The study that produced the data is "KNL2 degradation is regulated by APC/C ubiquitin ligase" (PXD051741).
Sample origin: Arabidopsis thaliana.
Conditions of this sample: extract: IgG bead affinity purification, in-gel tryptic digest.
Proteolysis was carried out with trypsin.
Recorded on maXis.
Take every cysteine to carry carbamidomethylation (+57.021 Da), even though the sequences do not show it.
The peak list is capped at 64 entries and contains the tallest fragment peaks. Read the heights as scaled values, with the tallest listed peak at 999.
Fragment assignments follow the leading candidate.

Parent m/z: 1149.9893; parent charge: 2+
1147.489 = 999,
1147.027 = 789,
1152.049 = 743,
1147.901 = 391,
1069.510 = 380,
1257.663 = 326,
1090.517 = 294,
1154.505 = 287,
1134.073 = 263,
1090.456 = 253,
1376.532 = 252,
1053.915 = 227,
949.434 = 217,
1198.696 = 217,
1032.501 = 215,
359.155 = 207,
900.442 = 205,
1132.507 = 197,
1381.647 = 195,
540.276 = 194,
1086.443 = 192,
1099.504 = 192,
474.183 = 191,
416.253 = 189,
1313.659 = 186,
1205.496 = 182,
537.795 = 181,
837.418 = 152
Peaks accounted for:
359.16,b3
474.18,b4
837.42,y7
1069.51,y9-H2O
Best hit: KDDDHDDELEYSPFM[Oxidation]GIEK - about even